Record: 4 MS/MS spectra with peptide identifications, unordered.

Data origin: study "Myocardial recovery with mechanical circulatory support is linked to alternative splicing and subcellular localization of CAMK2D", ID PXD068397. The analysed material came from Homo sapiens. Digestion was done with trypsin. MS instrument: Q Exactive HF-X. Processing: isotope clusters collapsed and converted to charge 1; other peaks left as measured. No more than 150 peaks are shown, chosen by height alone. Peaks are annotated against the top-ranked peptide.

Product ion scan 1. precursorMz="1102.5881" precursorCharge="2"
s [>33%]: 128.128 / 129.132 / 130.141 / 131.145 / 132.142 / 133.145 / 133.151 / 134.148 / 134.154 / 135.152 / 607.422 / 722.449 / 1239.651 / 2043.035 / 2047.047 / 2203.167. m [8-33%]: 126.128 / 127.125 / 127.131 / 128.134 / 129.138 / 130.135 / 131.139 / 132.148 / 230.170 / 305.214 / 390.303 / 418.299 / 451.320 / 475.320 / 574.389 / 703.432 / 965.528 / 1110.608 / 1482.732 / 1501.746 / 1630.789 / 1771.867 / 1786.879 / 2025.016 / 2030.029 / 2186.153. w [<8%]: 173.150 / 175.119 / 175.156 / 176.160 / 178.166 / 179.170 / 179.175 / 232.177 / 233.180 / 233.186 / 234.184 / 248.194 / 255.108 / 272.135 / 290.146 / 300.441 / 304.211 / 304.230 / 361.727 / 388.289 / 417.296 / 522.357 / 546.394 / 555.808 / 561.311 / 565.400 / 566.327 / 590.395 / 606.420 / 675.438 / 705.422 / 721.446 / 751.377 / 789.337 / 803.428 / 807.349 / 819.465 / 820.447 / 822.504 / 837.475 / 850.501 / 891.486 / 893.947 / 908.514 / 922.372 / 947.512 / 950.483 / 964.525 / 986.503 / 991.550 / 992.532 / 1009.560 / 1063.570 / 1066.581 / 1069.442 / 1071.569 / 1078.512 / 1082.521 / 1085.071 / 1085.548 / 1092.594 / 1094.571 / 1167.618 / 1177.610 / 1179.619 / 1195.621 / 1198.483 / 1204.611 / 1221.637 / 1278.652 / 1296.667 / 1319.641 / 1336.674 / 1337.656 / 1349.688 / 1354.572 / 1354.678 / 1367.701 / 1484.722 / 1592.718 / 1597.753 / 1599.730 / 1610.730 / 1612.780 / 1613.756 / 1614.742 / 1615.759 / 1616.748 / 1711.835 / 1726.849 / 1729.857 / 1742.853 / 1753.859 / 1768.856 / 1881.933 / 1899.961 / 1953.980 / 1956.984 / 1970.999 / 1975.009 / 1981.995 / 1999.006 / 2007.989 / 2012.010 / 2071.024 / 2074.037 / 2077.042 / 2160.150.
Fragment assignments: tag reporter = 126.128; tag reporter = 127.125; tag reporter = 127.131; tag reporter = 128.128; tag reporter = 128.134; tag reporter = 129.132; tag reporter = 129.138; tag reporter = 130.135; tag reporter = 130.141; tag reporter = 131.139; tag reporter = 131.145; tag reporter = 132.142; tag reporter = 132.148; tag reporter = 133.145; tag reporter = 133.151; tag reporter = 134.148; tag reporter = 134.154; tag reporter = 135.152; int. DR = 272.135; tag ion = 305.214; a1 = 390.303; b1 = 418.299; y1 = 451.320; b2 = 475.320; a3 = 546.394; y7^2+ = 555.808; b3 = 574.389; y2-17 = 590.395; y2 = 607.422; a4 = 675.438; b4 = 703.432; y3-17 = 705.422; y3 = 722.449; y10^2+ = 751.377; y4-18 = 819.465; y4-17 = 820.447; a5 = 822.504; y4 = 837.475; b5 = 850.501; y5-17 = 891.486; y13^2+ = 893.947; y5 = 908.514; b6-18 = 947.512; b6 = 965.528; y6-18 = 991.550; y6-17 = 992.532; y6 = 1009.560; a7 = 1066.581; y7-18 = 1092.594; b7 = 1094.571; y7 = 1110.608; a8 = 1167.618; b8-18 = 1177.610; b8 = 1195.621; y8-18 = 1221.637; y8 = 1239.651; b9-18 = 1278.652; b9 = 1296.667; y9-18 = 1336.674; y9-17 = 1337.656; b10-18 = 1349.688; y9 = 1354.678; b10 = 1367.701; b11 = 1482.732; y10-17 = 1484.722; y10 = 1501.746; b12 = 1597.753; y11-18 = 1612.780; y11-17 = 1613.756; y11 = 1630.789; y12-18 = 1711.835; y12 = 1729.857; b13 = 1753.859; y13-18 = 1768.856; y13 = 1786.879
Peptide call: [+304.2071]-LGVEFDETTADDRK[+304.2071] [99%]
Cleavages seen: 13 of 13 | Observed mass: 2203.162 Da

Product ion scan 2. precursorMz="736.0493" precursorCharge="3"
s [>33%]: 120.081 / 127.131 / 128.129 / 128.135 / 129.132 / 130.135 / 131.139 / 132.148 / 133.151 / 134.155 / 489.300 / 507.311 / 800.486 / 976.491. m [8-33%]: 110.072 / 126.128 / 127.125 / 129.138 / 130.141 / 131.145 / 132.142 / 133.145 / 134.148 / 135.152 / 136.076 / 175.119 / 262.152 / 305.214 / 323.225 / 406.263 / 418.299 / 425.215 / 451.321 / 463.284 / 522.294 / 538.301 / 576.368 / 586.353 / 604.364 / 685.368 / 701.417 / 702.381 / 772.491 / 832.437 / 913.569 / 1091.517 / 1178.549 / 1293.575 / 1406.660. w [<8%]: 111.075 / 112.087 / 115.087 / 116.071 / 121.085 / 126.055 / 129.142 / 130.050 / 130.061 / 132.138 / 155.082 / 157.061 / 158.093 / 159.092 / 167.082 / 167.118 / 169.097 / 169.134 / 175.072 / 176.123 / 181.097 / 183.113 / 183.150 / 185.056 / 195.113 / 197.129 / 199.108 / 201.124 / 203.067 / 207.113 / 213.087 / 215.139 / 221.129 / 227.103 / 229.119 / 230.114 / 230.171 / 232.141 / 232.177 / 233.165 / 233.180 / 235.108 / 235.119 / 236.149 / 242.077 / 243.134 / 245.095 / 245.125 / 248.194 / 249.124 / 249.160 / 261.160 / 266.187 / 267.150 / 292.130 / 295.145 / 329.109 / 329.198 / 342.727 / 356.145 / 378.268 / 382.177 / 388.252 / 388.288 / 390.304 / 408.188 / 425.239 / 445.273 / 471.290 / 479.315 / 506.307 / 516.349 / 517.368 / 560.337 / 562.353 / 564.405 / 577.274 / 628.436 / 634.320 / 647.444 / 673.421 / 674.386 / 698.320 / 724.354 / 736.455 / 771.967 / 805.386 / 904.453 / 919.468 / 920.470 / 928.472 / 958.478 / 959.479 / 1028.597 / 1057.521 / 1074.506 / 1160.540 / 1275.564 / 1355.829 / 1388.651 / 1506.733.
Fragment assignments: Imm-R-17 = 112.087; Imm-F = 120.081; Imm-F isotope = 121.085; tag reporter = 126.128; tag reporter = 127.125; tag reporter = 127.131; tag reporter = 128.129; tag reporter = 128.135; tag reporter = 129.132; tag reporter = 129.138; tag reporter = 129.142; tag reporter = 130.135; tag reporter = 130.141; tag reporter = 131.139; tag reporter = 131.145; tag reporter = 132.138; tag reporter = 132.142; tag reporter = 132.148; tag reporter = 133.145; tag reporter = 133.151; tag reporter = 134.148; tag reporter = 134.155; tag reporter = 135.152; Imm-Y = 136.076; y1-17 = 158.093; int. PP-28 = 167.118; int. PV-28 = 169.134; int. DS-28 = 175.072; y1 = 175.119; y1 isotope = 176.123; int. TP-18 = 181.097; int. DS-18 = 185.056; int. PP = 195.113; int. PV = 197.129; int. TP = 199.108; int. LD-28 = 201.124; int. DS = 203.067; int. SF-28 = 207.113; int. LD = 229.119; int. FL-28 = 233.165; int. SF = 235.108; y2-17 = 245.125; int. FL = 261.160; y2 = 262.152; int. FF-28 = 267.150; int. GSF = 292.130; int. FF = 295.145; tag ion = 305.214; a1 = 378.268; int. SFF = 382.177; b1 = 406.263; y3-17 = 408.188; y3 = 425.215; int. PVLD = 425.239; a2 = 479.315; b2-18 = 489.300; b2 = 507.311; int. PPVLD = 522.294; y4 = 538.301; a3 = 576.368; b3-18 = 586.353; b3 = 604.364; a4 = 673.421; y5 = 685.368; b4 = 701.417; a5 = 772.491; b5 = 800.486; y6 = 832.437; b6 = 913.569; y7 = 919.468; y8-18 = 958.478; y8-18 isotope = 959.479; y8 = 976.491; b7 = 1028.597; y9 = 1091.517; y10-18 = 1160.540; y10 = 1178.549; y11-18 = 1275.564; y11 = 1293.575; y12-18 = 1388.651; y12 = 1406.660
Peptide call: [+304.2071]-TTPPVLDSDGSFFLYSR [99%]
Cleavages seen: 16 of 16 | Observed mass: 2205.126 Da

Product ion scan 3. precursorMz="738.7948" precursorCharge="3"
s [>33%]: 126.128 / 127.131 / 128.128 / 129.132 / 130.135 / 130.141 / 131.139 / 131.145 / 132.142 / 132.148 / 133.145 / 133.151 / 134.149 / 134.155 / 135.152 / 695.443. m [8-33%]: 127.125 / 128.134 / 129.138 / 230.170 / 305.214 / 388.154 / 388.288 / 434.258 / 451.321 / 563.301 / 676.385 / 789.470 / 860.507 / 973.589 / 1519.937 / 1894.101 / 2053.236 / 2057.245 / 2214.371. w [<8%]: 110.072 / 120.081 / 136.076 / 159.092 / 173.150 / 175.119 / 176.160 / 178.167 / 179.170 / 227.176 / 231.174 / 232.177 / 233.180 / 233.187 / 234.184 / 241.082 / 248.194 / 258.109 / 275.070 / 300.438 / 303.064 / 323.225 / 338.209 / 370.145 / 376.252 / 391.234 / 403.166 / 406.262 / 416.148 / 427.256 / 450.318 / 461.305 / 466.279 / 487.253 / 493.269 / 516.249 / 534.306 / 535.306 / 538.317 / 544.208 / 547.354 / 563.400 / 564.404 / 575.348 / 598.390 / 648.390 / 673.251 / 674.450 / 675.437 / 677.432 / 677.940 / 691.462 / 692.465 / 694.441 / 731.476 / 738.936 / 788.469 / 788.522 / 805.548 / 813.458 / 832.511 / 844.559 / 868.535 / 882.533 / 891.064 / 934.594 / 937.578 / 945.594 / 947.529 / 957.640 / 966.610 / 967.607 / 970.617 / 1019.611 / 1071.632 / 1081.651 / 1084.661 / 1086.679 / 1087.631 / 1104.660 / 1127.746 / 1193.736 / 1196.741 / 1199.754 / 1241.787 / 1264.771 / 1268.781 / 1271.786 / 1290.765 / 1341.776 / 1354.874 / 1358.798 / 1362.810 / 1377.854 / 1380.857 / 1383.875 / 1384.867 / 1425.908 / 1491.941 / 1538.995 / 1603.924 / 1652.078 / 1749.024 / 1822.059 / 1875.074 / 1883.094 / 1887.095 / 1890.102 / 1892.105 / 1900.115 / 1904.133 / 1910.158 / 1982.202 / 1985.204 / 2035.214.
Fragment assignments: Imm-F = 120.081; tag reporter = 126.128; tag reporter = 127.125; tag reporter = 127.131; tag reporter = 128.128; tag reporter = 128.134; tag reporter = 129.132; tag reporter = 129.138; tag reporter = 130.135; tag reporter = 130.141; tag reporter = 131.139; tag reporter = 131.145; tag reporter = 132.142; tag reporter = 132.148; tag reporter = 133.145; tag reporter = 133.151; tag reporter = 134.149; tag reporter = 134.155; tag reporter = 135.152; int. IL = 227.176; tag ion = 305.214; a1 = 406.262; int. EILA = 427.256; b1 = 434.258; y1 = 451.321; a2 = 535.306; int. NK[+304.2071] = 547.354; b2 = 563.301; y2 = 598.390; a3 = 648.390; b3 = 676.385; y3-18 = 677.432; y6^2+ = 677.940; y3 = 695.443; int. AINK[+304.2071] = 731.476; b4 = 789.470; a5 = 832.511; b5 = 860.507; b10^2+ = 882.533; y10^2+ = 891.064; a6 = 945.594; b6 = 973.589; b7 = 1087.631; y4 = 1127.746; y5 = 1241.787; y6 = 1354.874; y7 = 1425.908; a8 = 1491.941; b8 = 1519.937; y8 = 1538.995; y9 = 1652.078; p = 2214.371
Peptide call: [+304.2071]-EEILAINK[+304.2071]PFK[+304.2071] [99%]
Cleavages seen: 10 of 10 | Observed mass: 2213.363 Da

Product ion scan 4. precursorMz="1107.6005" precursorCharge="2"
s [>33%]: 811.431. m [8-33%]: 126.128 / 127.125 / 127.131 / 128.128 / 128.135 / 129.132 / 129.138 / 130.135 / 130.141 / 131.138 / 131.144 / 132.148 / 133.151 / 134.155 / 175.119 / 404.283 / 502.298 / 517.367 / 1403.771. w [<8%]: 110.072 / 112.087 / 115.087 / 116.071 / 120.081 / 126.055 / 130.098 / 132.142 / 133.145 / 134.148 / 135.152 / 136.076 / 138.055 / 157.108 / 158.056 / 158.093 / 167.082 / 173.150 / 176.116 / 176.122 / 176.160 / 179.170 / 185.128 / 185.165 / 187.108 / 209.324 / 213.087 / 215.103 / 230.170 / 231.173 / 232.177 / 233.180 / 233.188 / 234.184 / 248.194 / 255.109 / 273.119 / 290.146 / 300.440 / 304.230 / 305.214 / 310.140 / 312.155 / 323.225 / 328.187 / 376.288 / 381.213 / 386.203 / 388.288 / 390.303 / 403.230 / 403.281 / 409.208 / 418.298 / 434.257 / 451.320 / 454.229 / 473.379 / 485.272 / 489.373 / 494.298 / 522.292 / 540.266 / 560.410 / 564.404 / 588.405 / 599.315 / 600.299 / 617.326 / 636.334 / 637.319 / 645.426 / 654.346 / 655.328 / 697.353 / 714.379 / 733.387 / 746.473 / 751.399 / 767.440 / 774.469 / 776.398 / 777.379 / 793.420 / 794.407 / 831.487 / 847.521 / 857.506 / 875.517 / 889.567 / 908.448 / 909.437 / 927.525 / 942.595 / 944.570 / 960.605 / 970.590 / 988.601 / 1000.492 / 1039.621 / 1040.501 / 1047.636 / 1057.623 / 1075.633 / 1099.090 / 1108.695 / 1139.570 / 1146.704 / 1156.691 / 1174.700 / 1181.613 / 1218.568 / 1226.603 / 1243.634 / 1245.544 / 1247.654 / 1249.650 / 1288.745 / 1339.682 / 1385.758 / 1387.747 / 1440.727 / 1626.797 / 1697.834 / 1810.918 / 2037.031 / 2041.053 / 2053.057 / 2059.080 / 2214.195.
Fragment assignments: Imm-R-17 = 112.087; tag reporter = 126.128; tag reporter = 127.125; tag reporter = 127.131; tag reporter = 128.128; tag reporter = 128.135; tag reporter = 129.132; tag reporter = 129.138; tag reporter = 130.135; tag reporter = 130.141; tag reporter = 131.138; tag reporter = 131.144; tag reporter = 132.142; tag reporter = 132.148; tag reporter = 133.145; tag reporter = 133.151; tag reporter = 134.148; tag reporter = 134.155; tag reporter = 135.152; y1-18 = 157.108; y1-17 = 158.093; y1 = 175.119; y1 isotope = 176.122; int. LA = 185.128; int. SV = 187.108; int. DP = 213.087; int. DV = 215.103; y2-17 = 273.119; y2 = 290.146; tag ion = 305.214; int. DPP = 310.140; int. PDV = 312.155; int. DVL = 328.187; a1 = 376.288; y3-17 = 386.203; y3 = 403.230; b1 = 404.283; int. PPDV = 409.208; y4-17 = 485.272; a2 = 489.373; y4 = 502.298; b2 = 517.367; int. PPDVL = 522.292; int. PDVLD = 540.266; a3 = 560.410; b3 = 588.405; y5-18 = 599.315; y5-17 = 600.299; y5 = 617.326; int. PPDVLD = 637.319; b4 = 645.426; y6-17 = 697.353; y6 = 714.379; a5 = 746.473; b5 = 774.469; y7-18 = 793.420; y7-17 = 794.407; y7 = 811.431; a6 = 847.521; b6-18 = 857.506; b6 = 875.517; y8-18 = 908.448; y8-17 = 909.437; a7 = 960.605; b7-18 = 970.590; b7 = 988.601; y9 = 1040.501; a8 = 1047.636; b8-18 = 1057.623; b8 = 1075.633; p-17^2+ = 1099.090; y10 = 1139.570; a9 = 1146.704; b9-18 = 1156.691; b9 = 1174.700; y11 = 1226.603; b10 = 1288.745; y12 = 1339.682; b11-18 = 1385.758; b11 = 1403.771; y13 = 1440.727; y15 = 1626.797; y16 = 1697.834; y17 = 1810.918; p = 2214.195
Peptide call: [+304.2071]-VLAGETLSVNDPPDVLDR [99%]
Cleavages seen: 17 of 17 | Observed mass: 2213.186 Da